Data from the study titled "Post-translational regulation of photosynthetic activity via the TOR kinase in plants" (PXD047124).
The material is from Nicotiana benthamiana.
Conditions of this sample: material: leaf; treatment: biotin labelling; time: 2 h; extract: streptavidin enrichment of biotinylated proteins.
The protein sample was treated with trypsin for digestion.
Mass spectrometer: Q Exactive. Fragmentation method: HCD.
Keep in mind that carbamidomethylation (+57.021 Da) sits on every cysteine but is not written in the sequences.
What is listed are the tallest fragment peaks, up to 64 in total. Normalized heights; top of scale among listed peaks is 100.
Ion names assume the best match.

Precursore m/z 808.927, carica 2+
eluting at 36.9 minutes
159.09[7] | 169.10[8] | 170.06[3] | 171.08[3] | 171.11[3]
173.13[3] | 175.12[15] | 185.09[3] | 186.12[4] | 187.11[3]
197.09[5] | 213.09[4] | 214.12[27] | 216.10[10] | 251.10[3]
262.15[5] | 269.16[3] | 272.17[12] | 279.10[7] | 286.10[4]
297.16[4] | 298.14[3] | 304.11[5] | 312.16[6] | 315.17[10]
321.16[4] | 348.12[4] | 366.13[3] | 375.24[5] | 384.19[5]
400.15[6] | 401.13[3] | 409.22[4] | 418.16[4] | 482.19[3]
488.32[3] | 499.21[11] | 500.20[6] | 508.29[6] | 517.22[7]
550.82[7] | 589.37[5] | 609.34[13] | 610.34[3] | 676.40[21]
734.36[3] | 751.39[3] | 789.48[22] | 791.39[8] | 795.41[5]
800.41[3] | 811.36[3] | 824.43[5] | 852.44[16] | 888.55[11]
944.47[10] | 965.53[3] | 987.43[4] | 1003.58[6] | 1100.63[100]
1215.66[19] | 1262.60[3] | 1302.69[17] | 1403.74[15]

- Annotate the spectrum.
  y_1 +R (175.12), y_2 +S (262.15), y_3 +I (375.24), y_4 +I (488.32), y_5 +T (589.37), y_6 +S (676.40), y_7 +I (789.48), y_8 +V (888.55), y_9 +D (1003.58), y_10 +P (1100.63), y_10(2+) (550.82), y_11 +D (1215.66), y_12 +S (1302.69), y_13 +T (1403.74), b_2 +VN (214.12), b_3 +T (315.17), b_5 +SD (517.22), b_2-NH3 (197.09), b_3-H2O (297.16), b_3-NH3 (298.14), b_4-H2O (384.19), b_5-H2O (499.21), b_5-NH3 (500.20), a_2 (186.12), prec-NH3(2+) (800.41), internal DP-CO (185.09), internal DP (213.09), internal NT (216.10), internal TSD-H2O (286.10), internal TSD (304.11), internal PDV (312.16), internal NTSD (418.16)

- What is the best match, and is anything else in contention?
  VNTSDPDVISTIISR (99%)

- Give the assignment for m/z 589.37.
  The ion y_5 gives the peak at m/z 589.37; it corresponds to the last 5 residues (TIISR), charge 1+.

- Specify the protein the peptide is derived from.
  3-hydroxyisobutyryl-CoA hydrolase (LOC104241158, A0A1U7XXP1, Nicotiana sylvestris), residues 208 to 222 (other genes whose proteins hold it: 1).

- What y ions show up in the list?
  y1, y2, y3, y4, y5, y6, y7, y8, y9, y10, y11, y12 and y13.